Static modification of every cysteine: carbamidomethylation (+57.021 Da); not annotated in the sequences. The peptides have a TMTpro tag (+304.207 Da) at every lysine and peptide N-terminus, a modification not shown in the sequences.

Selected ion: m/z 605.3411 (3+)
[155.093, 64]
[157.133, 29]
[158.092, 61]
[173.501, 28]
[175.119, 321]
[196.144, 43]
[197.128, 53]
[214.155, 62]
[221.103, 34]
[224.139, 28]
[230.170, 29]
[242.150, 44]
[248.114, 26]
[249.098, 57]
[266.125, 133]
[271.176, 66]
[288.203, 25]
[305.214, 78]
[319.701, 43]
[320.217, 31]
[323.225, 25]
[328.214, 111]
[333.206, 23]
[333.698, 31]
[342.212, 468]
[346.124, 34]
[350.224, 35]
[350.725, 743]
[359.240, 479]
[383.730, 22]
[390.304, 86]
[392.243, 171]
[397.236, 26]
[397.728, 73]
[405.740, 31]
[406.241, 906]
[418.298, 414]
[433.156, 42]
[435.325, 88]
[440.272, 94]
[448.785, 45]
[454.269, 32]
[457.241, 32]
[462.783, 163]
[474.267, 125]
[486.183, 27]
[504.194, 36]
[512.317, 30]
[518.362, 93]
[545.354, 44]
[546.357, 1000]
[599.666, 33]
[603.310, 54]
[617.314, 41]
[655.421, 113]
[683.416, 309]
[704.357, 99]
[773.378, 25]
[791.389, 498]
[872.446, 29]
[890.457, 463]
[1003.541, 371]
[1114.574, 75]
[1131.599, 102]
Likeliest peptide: LQHQLVSTEDALR [99%]
Mods: only the fixed ones | Calculated monoisotopic mass: 1813.0019 Da | Error: -0.2 ppm | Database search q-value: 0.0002 | Protein: CAP-GLY domain containing linker protein 2 (Clip2, G3V949) | Position in protein: 987-999 | Organism: Rattus norvegicus | Precursor neutral mass: 1813.001 Da | Residues the ladder does not order: none
Fragment annotation:
ion	m/z
y(1)-NH3	158.09
y(1)	175.12
int(QL-CO)	214.16
int(QL)	242.15
int(QH)	266.13
y(2)-NH3	271.18
y(2)	288.20
cleaved tag	305.21
b(3)-H2O++	333.21
b(3)-NH3++	333.70
b(3)++	342.21
int(TED)	346.12
y(3)	359.24
a(1)	390.30
b(4)-H2O++	397.24
b(4)-NH3++	397.73
b(4)++	406.24
b(1)	418.30
int(STED)	433.16
b(5)-NH3++	454.27
y(4)-NH3	457.24
b(5)++	462.78
y(4)	474.27
b(6)++	512.32
a(2)	518.36
b(2)	546.36
prec-NH3+++	599.67
y(5)	603.31
a(3)	655.42
b(3)	683.42
y(6)	704.36
y(7)-H2O	773.38
y(7)	791.39
y(8)-H2O	872.45
y(8)	890.46
y(9)	1003.54
y(10)-NH3	1114.57
y(10)	1131.60

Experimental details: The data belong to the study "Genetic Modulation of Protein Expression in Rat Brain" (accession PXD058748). Origin (species): Rattus norvegicus. Sample conditions: material: whole brain. Protein cleavage by trypsin. Instrument = Orbitrap Fusion; fragmentation = HCD.